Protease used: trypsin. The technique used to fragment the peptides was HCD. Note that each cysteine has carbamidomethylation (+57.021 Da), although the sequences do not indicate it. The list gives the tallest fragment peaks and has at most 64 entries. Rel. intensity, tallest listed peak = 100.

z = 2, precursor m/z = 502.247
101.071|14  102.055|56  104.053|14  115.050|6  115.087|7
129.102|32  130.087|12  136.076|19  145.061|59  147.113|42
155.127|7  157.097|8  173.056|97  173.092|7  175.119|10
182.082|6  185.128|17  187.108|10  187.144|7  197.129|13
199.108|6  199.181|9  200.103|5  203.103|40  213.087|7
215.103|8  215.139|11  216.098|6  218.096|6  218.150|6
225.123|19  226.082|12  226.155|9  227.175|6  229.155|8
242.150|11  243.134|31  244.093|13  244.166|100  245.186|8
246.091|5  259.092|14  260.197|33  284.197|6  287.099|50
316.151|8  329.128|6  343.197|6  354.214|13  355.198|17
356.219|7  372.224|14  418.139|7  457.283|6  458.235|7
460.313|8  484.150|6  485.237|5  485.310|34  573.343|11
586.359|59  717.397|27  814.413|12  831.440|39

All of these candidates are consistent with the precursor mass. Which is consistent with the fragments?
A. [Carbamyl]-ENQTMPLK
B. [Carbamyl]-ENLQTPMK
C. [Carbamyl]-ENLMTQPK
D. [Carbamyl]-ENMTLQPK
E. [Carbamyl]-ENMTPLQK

D - [Carbamyl]-ENMTLQPK.

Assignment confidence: 0.99
Identified fragments: 147.113: y1 | 244.166: y2 | 372.224: y3 | 485.310: y4 | 586.359: y5 | 717.397: y6 | 831.440: y7 | 173.056: b1 | 287.099: b2 | 418.139: b3 | 129.102: y1-H2O | 130.087: y1-NH3 | 226.155: y2-H2O | 354.214: y3-H2O | 355.198: y3-NH3 | 814.413: y7-NH3 | 145.061: a1 | 187.144: internal-TL-CO | 197.129: internal-TL-H2O | 215.139: internal-TL | 218.096: internal-NM-CO | 242.150: internal-LQ | 246.091: internal-NM | 343.197: internal-TLQ | 101.071: Q immonium | 102.055: E immonium | 104.053: M immonium